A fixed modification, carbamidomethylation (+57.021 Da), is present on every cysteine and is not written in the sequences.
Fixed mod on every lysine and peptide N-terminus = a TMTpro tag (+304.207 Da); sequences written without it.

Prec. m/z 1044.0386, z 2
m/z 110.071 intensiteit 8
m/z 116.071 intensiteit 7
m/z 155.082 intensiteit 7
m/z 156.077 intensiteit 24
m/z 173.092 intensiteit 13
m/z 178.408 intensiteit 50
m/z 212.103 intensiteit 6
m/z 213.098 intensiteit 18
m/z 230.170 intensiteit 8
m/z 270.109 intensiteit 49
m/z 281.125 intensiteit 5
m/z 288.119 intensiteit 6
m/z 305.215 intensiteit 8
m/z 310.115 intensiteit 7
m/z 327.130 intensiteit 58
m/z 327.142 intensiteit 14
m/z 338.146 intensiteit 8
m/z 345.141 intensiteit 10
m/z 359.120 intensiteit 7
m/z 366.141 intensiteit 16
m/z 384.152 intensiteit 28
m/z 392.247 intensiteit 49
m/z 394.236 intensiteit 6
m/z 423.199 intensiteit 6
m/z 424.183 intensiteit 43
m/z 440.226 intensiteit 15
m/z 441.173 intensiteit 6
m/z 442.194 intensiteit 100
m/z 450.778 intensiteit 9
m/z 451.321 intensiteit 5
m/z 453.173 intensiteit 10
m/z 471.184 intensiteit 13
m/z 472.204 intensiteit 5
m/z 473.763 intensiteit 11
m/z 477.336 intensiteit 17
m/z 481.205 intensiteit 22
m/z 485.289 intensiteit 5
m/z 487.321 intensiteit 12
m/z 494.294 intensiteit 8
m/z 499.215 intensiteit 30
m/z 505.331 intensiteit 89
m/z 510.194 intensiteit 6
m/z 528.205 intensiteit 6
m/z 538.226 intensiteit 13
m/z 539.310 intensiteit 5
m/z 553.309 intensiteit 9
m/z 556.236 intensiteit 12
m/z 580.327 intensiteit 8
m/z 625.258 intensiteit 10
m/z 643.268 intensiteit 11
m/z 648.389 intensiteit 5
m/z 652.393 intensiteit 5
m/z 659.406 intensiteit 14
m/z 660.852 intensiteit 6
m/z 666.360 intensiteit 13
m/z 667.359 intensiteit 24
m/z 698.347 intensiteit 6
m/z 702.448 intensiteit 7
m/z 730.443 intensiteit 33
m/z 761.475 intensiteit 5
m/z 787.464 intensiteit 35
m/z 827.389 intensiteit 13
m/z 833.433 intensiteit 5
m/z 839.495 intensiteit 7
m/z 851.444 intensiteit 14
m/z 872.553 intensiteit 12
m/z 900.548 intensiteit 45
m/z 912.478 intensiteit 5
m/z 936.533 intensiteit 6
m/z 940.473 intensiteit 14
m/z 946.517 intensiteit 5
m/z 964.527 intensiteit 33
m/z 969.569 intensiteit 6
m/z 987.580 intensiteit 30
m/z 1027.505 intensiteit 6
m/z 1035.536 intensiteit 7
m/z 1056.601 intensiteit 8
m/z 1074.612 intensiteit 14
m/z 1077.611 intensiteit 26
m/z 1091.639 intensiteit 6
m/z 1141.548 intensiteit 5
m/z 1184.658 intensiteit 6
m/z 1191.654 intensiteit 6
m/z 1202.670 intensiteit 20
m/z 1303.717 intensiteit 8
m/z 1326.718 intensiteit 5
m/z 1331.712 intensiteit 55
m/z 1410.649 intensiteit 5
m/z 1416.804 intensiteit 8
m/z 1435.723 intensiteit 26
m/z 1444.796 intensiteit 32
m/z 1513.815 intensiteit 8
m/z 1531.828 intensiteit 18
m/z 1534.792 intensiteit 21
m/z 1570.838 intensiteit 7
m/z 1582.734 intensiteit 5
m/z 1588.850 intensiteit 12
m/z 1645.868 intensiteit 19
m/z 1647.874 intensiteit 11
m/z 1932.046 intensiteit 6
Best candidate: SLPGAGLSSQELSGGPGDGP
Certainty: 0.90
Modifications: only the fixed ones | Cleavages seen: 18 of 19 | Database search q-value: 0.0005 | Taxon: Homo sapiens | Cleavage: one end was not made by the enzyme | Residues whose order the peaks leave open: P3-G4
Fragment matches: y1 at 116.071; y2-H2O at 155.082; y2 at 173.092; GGP internal at 212.103; y3-H2O at 270.109; y3 at 288.119; whole tag at 305.215; y4-H2O at 327.130; y4 at 345.141; b1 at 392.247; y5-H2O at 424.183; y5 at 442.194; a2 at 477.336; y6-H2O at 481.205; b2-H2O at 487.321; y6 at 499.215; b2 at 505.331; y7-H2O at 538.226; y7 at 556.236; y8-H2O at 625.258; y8 at 643.268; b4 at 659.406; a5 at 702.448; b5 at 730.443; b6 at 787.464; a7 at 872.553; b7 at 900.548; b8-H2O at 969.569; b8 at 987.580; b9-H2O at 1056.601; b9 at 1074.612; b10-H2O at 1184.658; b10 at 1202.670; a11 at 1303.717; b11 at 1331.712; y16-H2O at 1410.649; a12 at 1416.804; b12 at 1444.796; b13-H2O at 1513.815; b13 at 1531.828; b14-H2O at 1570.838; y18 at 1582.734; b14 at 1588.850; b15 at 1645.868

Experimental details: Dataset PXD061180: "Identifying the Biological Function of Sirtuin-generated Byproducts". The origin of the sample is Homo sapiens. Conditions of this sample: strain: HCT116; material: cell lysate; extract: soluble fraction after 48-58 °C heat gradient; multiplexed treatments: water control, O-acetyl-ADP-ribose, ADP-ribose, nicotinamide, NAD, AMP (1 mM each). Protein digestion was performed with trypsin. Instrument: Orbitrap Fusion Lumos (fragmentation by HCD).